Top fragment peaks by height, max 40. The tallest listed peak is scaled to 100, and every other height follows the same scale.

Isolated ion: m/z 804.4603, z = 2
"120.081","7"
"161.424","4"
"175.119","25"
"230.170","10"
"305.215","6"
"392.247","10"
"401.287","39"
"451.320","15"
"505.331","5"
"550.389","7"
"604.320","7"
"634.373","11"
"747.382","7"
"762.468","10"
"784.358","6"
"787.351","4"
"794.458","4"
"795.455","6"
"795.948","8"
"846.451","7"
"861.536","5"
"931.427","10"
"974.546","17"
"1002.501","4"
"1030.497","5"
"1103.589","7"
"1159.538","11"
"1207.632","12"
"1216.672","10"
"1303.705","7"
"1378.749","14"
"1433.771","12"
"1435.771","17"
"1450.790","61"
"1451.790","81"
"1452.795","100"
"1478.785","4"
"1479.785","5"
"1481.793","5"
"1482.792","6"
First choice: SLEK[TMTpro]VC[Carbamidomethyl]ADLIR, probability 65%
Interpreted peaks:
y1	175.119
y3	401.287
y6	747.382
y7	846.451
b4	762.468
b5	861.536
b8	1207.632
b8++	604.320
prec-H2O++	795.455
prec-NH3++	795.948
tag ion	305.215

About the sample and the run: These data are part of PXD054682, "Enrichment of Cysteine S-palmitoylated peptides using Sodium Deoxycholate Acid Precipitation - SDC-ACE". Species in the dataset: Acyrthosiphon pisum and Mus musculus. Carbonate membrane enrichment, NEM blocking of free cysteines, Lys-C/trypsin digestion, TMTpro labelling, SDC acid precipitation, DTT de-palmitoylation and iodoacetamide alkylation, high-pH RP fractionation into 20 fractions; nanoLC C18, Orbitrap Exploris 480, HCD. The sample: material: tissue membrane protein fraction (pooled TMT mix of six tissues); tmt channels: kidney, heart, brain, liver, brown adipose tissue, white adipose tissue (2 replicates each), tissue mixture; extract: SDC-ACE enriched de-palmitoylated peptides; method: TMTpro labelling, high pH RP fractionation, Orbitrap Exploris 480, HCD; fraction: high pH fraction 04. Cleaved with trypsin. Fragmentation was carried out by HCD.